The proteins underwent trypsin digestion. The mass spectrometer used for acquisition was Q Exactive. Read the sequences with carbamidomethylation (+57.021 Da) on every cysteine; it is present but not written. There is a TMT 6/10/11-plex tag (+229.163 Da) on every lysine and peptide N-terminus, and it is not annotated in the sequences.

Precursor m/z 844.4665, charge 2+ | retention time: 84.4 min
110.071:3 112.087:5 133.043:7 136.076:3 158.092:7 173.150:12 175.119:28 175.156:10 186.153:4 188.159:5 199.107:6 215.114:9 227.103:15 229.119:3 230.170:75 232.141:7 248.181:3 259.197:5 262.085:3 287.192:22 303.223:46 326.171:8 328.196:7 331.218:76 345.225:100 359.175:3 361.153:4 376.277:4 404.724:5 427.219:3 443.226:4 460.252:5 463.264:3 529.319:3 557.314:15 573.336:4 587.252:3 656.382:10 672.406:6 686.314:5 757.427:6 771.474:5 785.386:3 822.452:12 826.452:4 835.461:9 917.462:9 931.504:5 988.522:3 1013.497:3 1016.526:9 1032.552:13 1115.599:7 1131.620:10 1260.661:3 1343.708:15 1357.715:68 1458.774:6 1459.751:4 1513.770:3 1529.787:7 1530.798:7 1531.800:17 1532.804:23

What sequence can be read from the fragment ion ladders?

Since the precursor at m/z 844.4665 has charge 2+, its neutral mass is 1686.918 Da.

y series read C-terminus first; origin at water plus a proton (19.018):
y1 175.119: +156.101 = R
y2 232.141: +57.022 = G
y3 345.225: +113.084 = L/I
y4 460.252: +115.027 = D
y5 573.336: +113.084 = L/I
y6 672.406: +99.070 = V
y7 771.474: +99.068 = V
y8 931.504: +160.030 = C(+57.02)
y9 1032.552: +101.048 = T
y10 1131.620: +99.068 = V
y11 1260.661: +129.041 = E
y12 1357.715: +97.054 = P
Interval from the last y ion to the full peptide (MH+): 330.21 = T with the terminal +229.16

b ions: N-terminus first, starting mass one proton (1.007):
b1 331.218: +330.211 = T with the terminal +229.16
b3 557.314: +226.096 = possibly E + P (order not shown)
b4 656.382: +99.068 = V
b5 757.427: +101.045 = T
b6 917.462: +160.035 = C(+57.02)
b7 1016.526: +99.064 = V
b8 1115.599: +99.073 = V
b10 1343.708: +228.109 = possibly D + L/I, or E + V, or M + P (order not shown)
Step from the last b ion to MH+ less water: 326.21 = a stretch that the mass alone does not identify

We match the spectrum to TPEVTCVVLDLGR, calculated mass 1686.918 Da. The masses do not tell L from I, so that choice is not read from the ladders.

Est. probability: 99%
Assigned peaks: 112.087 imm. R-NH3; 133.043 imm. C(cam); 158.092 y1-NH3+; 175.119 y1+; 199.107 internal PE-CO; 215.114 y2-NH3+; 227.103 internal PE; 229.119 internal EV; 230.170 whole tag; 232.141 y2+; 262.085 internal TC; 303.223 a1+; 326.171 internal PEV; 328.196 y3-NH3+; 331.218 b1+; 345.225 y3+; 359.175 internal CVV; 361.153 internal VTC; 427.219 internal PEVT; 443.226 y4-NH3+; 460.252 y4+; 529.319 a3+; 557.314 b3+; 573.336 y5+; 587.252 internal PEVTC; 656.382 b4+; 672.406 y6+; 686.314 internal PEVTCV; 757.427 b5+; 771.474 y7+; 835.461 parent-H2O++; 917.462 b6+; 931.504 y8+; 1016.526 b7+; 1032.552 y9+; 1115.599 b8+; 1131.620 y10+; 1260.661 y11+; 1343.708 b10+; 1357.715 y12+